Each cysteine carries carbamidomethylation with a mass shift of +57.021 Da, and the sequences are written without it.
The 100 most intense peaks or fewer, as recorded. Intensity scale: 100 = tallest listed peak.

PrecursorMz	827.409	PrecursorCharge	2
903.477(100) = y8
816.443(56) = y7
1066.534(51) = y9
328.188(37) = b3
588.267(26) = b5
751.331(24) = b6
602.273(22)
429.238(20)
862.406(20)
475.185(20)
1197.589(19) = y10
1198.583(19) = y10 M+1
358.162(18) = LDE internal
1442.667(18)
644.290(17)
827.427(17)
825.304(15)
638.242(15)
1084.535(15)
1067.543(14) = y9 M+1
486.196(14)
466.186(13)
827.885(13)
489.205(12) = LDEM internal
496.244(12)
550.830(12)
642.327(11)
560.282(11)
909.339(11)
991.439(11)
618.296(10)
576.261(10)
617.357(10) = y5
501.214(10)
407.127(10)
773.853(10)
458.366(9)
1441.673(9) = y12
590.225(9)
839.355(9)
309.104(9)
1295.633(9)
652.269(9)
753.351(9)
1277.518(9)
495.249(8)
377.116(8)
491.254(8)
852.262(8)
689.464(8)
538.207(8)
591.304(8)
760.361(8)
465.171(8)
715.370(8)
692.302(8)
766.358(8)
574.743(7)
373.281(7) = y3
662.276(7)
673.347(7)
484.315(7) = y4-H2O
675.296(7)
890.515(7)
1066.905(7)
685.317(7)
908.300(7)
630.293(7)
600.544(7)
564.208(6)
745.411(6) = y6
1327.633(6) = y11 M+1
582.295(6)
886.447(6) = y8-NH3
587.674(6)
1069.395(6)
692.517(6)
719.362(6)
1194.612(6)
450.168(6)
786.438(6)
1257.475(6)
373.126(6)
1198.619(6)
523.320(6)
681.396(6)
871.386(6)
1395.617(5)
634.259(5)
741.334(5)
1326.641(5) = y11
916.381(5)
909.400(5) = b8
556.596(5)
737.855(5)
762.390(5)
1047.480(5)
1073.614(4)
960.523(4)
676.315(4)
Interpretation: VLDEMYSAQDELIK [almost certain]
PTMs: none | Chemical formula: C72H116N16O26S | Calculated monoisotopic mass: 1652.7967 Da | Bonds covered: 9 of 13 | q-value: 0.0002 | Residues whose order the peaks leave open: V1-L2, D10-E11, L12-K14

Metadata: The sample material stems from Nicotiana benthamiana. Sample conditions: material: leaf; treatment: TurboID-EYFP-p14 (bait); extract: streptavidin enrichment of biotinylated proteins; dose: 200 µM biotin; time: 40 h post-infiltration plus 6 h biotin; method: timsTOF Pro 2, DDA. enzyme=trypsin.